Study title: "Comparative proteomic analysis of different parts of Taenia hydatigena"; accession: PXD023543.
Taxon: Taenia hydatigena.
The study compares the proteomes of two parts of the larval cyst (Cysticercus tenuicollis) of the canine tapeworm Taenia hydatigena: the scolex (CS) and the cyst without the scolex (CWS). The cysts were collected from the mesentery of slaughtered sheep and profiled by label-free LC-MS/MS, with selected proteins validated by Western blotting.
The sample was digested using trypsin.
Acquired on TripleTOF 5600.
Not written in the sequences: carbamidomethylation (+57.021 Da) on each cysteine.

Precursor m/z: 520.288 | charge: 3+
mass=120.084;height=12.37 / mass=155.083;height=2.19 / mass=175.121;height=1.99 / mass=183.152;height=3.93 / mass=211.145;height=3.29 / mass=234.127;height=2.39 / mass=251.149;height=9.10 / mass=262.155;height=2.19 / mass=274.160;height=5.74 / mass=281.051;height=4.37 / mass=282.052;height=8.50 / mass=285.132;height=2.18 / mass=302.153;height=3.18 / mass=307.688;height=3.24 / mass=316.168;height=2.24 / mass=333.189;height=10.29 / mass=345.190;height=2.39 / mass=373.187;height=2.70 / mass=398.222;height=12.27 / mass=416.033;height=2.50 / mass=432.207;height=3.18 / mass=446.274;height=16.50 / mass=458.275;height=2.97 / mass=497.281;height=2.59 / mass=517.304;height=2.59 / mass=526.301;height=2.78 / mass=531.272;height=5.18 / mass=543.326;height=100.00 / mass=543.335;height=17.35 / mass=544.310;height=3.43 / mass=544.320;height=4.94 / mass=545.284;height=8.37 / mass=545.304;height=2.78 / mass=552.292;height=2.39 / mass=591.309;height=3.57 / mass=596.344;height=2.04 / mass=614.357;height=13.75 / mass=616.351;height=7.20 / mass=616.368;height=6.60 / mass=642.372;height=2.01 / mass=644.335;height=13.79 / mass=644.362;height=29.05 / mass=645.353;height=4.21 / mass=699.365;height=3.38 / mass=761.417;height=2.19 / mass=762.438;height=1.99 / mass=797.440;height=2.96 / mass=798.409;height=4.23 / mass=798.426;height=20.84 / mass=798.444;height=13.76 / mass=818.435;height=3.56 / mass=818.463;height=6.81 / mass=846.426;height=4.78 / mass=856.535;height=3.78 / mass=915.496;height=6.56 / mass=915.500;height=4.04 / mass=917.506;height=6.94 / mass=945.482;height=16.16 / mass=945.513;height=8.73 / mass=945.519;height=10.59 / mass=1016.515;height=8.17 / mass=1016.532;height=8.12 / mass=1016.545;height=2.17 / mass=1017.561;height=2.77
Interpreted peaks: [(175.121, "y1+"), (262.155, "y2+"), (333.189, "y3+"), (446.274, "y4+"), (543.326, "y5+"), (614.357, "y6+"), (307.688, "y6++"), (761.417, "y7+"), (818.463, "y8+"), (915.500, "y9+"), (251.149, "b2+"), (398.222, "b3+"), (545.284, "b4+"), (644.362, "b5+"), (798.426, "b7+"), (945.513, "b8+"), (1016.532, "b9+"), (316.168, "y3-NH3+"), (526.301, "y5-NH3+"), (596.344, "y6-H2O+"), (917.506, "a8+"), (155.083, "internal PG"), (211.145, "internal PL"), (302.153, "internal PGF"), (373.187, "internal PGFA"), (432.207, "internal HFF"), (531.272, "internal HFFV")]
First choice: LHFFVPGFAPLASR (confidence 0.99)
Formula: C77H111N19O16 | Explained intensity: 59% | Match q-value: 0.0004 | Precursor neutral mass: 1557.842 Da | Order not fixed by the main ion series: L1-H2